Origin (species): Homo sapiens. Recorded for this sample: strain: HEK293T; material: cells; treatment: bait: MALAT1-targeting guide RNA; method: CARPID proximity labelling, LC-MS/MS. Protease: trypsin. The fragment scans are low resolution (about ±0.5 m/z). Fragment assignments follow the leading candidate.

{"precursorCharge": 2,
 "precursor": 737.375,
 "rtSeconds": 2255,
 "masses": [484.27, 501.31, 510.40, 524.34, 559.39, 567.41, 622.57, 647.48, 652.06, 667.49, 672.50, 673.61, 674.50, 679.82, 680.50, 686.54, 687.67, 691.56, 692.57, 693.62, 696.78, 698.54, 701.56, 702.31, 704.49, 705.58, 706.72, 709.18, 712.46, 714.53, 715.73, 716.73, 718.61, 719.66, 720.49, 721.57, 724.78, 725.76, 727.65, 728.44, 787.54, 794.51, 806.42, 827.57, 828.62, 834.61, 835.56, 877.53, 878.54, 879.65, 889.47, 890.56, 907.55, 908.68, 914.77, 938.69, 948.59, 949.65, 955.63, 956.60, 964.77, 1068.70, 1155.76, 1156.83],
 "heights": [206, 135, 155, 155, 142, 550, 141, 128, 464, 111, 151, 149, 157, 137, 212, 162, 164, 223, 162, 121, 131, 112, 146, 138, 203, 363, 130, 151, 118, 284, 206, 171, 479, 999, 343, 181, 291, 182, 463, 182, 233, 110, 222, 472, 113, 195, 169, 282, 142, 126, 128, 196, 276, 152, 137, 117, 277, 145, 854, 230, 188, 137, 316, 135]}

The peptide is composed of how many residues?
Its length is 13 residues.

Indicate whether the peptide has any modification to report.
Affirmative: oxidation on M3.

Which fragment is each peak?
510.40 y4+; 567.41 y5+ +G; 680.50 y6+ +L; 827.57 y7+ +F; 955.63 y8+ +Q; 1068.70 y9+ +I; 1155.76 y10+ +S; 652.06 y11++ +M[Oxidation]; 709.18 y12++ +N; 794.51 b7+; 907.55 b8+ +L; 501.31 b5-H2O+; 889.47 b8-H2O+; 828.62 y7+ iso1; 908.68 b8+ iso1; 956.60 y8+ iso1; 1156.83 y10+ iso1

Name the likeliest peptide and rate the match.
{"GNM[Oxidation]SIQFLGTVYK": "very high, 99%"}

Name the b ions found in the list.
b7 and b8.

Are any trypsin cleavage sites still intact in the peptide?
None present.

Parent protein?
Propionyl-CoA carboxylase alpha chain, mitochondrial (PCCA, P05165), residues 623 to 635.

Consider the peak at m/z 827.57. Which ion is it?
The peak at m/z 827.57 comes from y7+, that is, the last 7 residues (FLGTVYK), charge 1+.